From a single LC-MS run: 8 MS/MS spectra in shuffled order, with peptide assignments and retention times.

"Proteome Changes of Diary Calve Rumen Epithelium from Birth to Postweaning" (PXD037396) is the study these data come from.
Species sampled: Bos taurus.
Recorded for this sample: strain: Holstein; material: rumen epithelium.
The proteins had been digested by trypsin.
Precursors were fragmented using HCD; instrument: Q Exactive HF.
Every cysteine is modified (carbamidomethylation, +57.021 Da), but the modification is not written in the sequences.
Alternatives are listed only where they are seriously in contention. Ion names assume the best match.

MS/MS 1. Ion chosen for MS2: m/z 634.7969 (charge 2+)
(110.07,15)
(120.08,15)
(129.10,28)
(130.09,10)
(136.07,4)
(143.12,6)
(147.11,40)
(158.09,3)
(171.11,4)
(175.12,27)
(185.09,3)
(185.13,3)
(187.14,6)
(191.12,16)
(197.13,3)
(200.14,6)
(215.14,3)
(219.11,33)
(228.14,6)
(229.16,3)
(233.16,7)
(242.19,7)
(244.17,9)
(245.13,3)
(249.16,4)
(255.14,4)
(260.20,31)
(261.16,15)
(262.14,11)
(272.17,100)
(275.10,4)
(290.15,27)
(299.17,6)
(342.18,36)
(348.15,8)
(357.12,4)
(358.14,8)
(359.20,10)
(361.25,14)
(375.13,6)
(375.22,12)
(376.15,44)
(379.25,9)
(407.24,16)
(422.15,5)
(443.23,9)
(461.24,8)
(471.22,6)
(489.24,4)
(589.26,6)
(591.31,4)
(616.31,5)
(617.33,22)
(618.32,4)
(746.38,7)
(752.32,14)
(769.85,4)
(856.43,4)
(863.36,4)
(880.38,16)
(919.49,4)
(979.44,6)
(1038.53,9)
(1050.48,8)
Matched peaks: y1+ at 175.12 | y2+ at 272.17 | y5+ at 589.26 | y6+ at 752.32 | y7+ at 880.38 | y8+ at 979.44 | y9+ at 1050.48 | b2+ at 219.11 | b3+ at 290.15 | y1-NH3+ at 158.09 | y2-NH3+ at 255.14 | y7-NH3+ at 863.36 | a2+ at 191.12 | int AVQ at 299.17 | immonium F at 120.08 | immonium Y at 136.07
Proposed sequence: FAAVQYSDDPR
Conf.: 99%
Eluted at 22.8 min

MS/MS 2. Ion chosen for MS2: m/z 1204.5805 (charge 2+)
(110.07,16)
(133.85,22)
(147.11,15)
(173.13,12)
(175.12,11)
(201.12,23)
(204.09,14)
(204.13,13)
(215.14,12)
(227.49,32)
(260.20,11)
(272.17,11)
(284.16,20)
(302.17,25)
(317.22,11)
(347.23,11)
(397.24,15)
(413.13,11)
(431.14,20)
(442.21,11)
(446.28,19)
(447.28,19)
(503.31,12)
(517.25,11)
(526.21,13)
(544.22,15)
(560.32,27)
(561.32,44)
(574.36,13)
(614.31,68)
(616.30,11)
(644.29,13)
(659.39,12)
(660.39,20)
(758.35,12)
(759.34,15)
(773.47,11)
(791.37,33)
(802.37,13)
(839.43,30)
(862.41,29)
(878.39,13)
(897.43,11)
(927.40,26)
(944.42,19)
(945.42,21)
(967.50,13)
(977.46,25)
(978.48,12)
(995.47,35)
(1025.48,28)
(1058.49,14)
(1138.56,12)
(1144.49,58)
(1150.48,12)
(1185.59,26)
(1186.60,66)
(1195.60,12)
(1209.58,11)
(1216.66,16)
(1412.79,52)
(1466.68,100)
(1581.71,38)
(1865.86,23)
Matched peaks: y1+ at 147.11 | y2+ at 204.13 | y3+ at 317.22 | y7+ at 791.37 | y8+ at 862.41 | y9+ at 1025.48 | y10+ at 1138.56 | y13+ at 1466.68 | y14+ at 1581.71 | y17+ at 1865.86 | b2+ at 201.12 | b3+ at 302.17 | b3-H2O+ at 284.16 | b4-H2O+ at 397.24 | a2+ at 173.13 | int PCAL at 442.21
Proposed sequence: TVTLQGNLDPCALYASEEEIGK
Conf.: 99%
Eluted at 50.9 min

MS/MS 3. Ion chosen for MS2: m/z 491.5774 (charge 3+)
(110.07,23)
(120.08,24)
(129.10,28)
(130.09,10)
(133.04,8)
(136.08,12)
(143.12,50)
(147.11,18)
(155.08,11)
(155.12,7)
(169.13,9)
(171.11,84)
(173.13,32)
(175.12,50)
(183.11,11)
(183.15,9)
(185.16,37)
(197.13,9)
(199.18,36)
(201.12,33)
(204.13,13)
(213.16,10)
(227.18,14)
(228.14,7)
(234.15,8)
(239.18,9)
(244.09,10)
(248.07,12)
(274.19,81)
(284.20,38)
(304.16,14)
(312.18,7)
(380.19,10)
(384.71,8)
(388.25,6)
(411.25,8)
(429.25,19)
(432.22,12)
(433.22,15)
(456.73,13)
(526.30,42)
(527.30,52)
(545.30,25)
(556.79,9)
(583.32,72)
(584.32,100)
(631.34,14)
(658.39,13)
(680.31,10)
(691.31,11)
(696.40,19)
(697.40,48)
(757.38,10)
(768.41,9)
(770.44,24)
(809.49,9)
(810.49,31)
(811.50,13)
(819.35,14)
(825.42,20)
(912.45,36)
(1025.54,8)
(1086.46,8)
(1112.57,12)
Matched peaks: y1+ at 175.12 | y2+ at 274.19 | y5+ at 631.34 | y6+ at 768.41 | y6++ at 384.71 | y7+ at 825.42 | y8+ at 912.45 | y8++ at 456.73 | y9+ at 1025.54 | y10+ at 1112.57 | y10++ at 556.79 | y12++ at 680.31 | b2+ at 201.12 | b2-H2O+ at 183.11 | a2+ at 173.13 | int HEL at 380.19 | immonium H at 110.07 | immonium C(cam) at 133.04
Proposed sequence: LSCSLSGHELDVR
Conf.: 99%
Probably co-isolated: AVLLGPPGAGK/2 at m/z 490.30, with y1+ at 147.11 | b2+ at 171.11 | y2+ at 204.13 | b3+ at 284.20 | y5+ at 429.25 | y6+ at 526.30 | y7+ at 583.32 | y8+ at 696.40 | y9+ at 809.49
Eluted at 25.3 min

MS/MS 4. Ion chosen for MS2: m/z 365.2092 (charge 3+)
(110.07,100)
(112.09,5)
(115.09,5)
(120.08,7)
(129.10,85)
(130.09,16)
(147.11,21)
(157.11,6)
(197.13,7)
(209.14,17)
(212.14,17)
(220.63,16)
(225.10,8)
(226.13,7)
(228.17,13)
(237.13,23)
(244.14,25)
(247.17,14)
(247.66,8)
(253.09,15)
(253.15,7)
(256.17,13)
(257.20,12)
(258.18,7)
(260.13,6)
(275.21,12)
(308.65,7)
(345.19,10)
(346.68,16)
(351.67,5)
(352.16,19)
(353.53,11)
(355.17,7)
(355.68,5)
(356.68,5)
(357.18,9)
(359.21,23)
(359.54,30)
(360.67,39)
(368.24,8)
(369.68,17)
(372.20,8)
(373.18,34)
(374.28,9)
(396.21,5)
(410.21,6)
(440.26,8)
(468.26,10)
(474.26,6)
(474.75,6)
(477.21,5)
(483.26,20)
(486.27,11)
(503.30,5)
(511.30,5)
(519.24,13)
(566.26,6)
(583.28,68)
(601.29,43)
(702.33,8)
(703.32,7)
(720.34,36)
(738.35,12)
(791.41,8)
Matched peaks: y1+ at 147.11 | y2+ at 275.21 | y3+ at 374.28 | b2+ at 244.14 | b6+ at 720.34 | b6++ at 360.67 | b7++ at 410.21 | b8++ at 474.26 | y1-H2O+ at 129.10 | y1-NH3+ at 130.09 | y2-H2O+ at 257.20 | y2-NH3+ at 258.18 | b2-H2O+ at 226.13 | b6-H2O+ at 702.33 | b6-NH3+ at 703.32 | b6-H2O++ at 351.67 | b6-NH3++ at 352.16 | prec-H2O+++ at 359.21 | prec-NH3+++ at 359.54 | immonium R-NH3 at 112.09
Proposed sequence: RSSEM[Oxidation]LVKK
Conf.: 85%
Eluted at 7.8 min

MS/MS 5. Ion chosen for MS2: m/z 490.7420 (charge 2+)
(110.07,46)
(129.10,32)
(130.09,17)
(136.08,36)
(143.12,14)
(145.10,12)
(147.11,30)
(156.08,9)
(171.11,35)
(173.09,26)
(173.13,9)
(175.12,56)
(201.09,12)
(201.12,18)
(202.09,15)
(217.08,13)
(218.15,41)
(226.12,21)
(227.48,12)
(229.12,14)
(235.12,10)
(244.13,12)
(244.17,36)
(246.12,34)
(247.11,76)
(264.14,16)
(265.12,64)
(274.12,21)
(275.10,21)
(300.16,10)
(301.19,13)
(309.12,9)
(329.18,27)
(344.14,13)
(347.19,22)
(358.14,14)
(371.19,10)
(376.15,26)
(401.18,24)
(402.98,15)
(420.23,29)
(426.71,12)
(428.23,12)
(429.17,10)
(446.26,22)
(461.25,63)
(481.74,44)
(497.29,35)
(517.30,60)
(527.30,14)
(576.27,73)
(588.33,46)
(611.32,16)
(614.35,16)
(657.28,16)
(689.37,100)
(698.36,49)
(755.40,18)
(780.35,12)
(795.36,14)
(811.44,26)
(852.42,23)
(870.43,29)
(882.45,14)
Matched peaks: y1+ at 175.12 | y4+ at 461.25 | y5+ at 576.27 | y7+ at 852.42 | y7++ at 426.71 | b2-H2O+ at 274.12 | b2-NH3+ at 275.10 | a2+ at 264.14 | prec-H2O++ at 481.74 | immonium Y at 136.08
Proposed sequence: QYLDSAQR
Conf.: 99%
Eluted at 12.5 min

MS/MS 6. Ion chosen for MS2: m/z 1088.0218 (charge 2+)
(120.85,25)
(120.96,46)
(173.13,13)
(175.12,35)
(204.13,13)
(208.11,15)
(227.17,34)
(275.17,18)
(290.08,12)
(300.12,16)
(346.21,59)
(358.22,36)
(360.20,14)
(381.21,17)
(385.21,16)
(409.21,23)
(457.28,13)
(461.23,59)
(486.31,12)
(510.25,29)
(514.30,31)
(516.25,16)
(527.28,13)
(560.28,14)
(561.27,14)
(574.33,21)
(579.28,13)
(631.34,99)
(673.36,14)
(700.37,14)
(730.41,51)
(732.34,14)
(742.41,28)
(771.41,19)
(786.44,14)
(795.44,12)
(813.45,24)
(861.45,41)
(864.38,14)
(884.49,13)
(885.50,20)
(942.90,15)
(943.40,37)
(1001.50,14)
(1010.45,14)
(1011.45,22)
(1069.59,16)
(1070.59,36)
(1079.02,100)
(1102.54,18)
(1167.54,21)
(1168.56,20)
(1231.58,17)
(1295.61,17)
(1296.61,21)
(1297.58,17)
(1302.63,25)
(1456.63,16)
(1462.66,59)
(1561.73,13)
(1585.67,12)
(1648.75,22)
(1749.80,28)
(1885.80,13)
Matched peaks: y1+ at 175.12 | y3+ at 360.20 | y5+ at 560.28 | y6+ at 673.36 | y9+ at 1001.50 | y10+ at 1102.54 | y11+ at 1231.58 | y12+ at 1302.63 | y13+ at 1462.66 | y14+ at 1561.73 | y15+ at 1648.75 | y16+ at 1749.80 | b5+ at 527.28 | b2-H2O+ at 208.11 | b4-NH3+ at 409.21 | b5-NH3+ at 510.25 | prec-H2O++ at 1079.02
Proposed sequence: QPTVTSVCAETAQELAEGQR
Conf.: 99%
Eluted at 38.6 min

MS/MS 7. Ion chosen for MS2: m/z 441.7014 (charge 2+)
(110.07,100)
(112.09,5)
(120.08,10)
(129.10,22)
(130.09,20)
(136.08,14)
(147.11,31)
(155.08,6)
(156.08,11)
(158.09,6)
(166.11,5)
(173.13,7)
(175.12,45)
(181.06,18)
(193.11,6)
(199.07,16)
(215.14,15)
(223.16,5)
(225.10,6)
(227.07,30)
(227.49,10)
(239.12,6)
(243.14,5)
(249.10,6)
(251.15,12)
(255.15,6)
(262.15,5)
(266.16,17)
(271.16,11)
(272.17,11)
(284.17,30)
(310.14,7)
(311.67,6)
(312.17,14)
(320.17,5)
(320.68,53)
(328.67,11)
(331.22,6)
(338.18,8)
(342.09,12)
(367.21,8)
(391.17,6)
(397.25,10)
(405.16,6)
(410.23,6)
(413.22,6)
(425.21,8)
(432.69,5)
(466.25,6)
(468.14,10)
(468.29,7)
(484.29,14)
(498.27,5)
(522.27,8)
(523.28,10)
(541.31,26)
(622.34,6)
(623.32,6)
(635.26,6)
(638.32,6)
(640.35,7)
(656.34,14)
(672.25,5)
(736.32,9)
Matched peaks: y1+ at 147.11 | y2+ at 284.17 | y3+ at 397.25 | y4+ at 484.29 | y5+ at 541.31 | y5++ at 271.16 | y6+ at 656.34 | y6++ at 328.67 | b2+ at 227.07 | b3+ at 342.09 | y1-H2O+ at 129.10 | y1-NH3+ at 130.09 | y2-H2O+ at 266.16 | y5-H2O++ at 262.15 | y6-H2O+ at 638.32 | b5-H2O+ at 468.14 | a2+ at 199.07 | prec-H2O++ at 432.69 | int SLH-H2O at 320.17 | int SLH at 338.18 | immonium H at 110.07
Proposed sequence: [Gln->pyro-Glu]-QDDGSLHK
Conf.: 99%
Eluted at 8.6 min

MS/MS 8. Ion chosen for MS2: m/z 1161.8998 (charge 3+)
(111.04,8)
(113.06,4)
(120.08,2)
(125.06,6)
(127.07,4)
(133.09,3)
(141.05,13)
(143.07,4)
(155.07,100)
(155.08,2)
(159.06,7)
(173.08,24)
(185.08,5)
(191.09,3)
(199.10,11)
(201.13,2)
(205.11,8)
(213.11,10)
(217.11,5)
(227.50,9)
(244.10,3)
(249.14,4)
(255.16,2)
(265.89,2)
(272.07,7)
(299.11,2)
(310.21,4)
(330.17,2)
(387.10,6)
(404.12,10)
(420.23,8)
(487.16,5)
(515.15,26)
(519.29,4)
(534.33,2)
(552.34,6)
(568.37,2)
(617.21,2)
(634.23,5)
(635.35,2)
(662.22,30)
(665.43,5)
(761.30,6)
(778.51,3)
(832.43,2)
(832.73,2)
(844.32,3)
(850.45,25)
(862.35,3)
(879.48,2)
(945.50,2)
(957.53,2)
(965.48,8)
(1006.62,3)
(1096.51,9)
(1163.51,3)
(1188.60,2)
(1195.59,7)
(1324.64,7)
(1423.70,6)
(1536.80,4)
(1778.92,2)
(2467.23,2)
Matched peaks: y3+ at 420.23 | y4+ at 519.29 | y7+ at 850.45 | y8+ at 965.48 | y9+ at 1096.51 | y10+ at 1195.59 | y11+ at 1324.64 | y12+ at 1423.70 | y13+ at 1536.80 | y15+ at 1778.92 | b2+ at 272.07 | b3+ at 387.10 | b4+ at 515.15 | b5+ at 662.22 | b6+ at 761.30 | b7+ at 862.35 | y7-H2O+ at 832.43 | b7-H2O+ at 844.32 | a4+ at 487.16 | a5+ at 634.23 | int PVL at 310.21 | int VTE at 330.17 | int CDQ at 404.12 | int PVLIE at 552.34 | int PVLIEI at 665.43 | immonium F at 120.08
Proposed sequence: [Gln->pyro-Glu]-QCDQFVTEYEPVLIEILVEVMDPSFVCLK
Conf.: 99%
Eluted at 55.3 min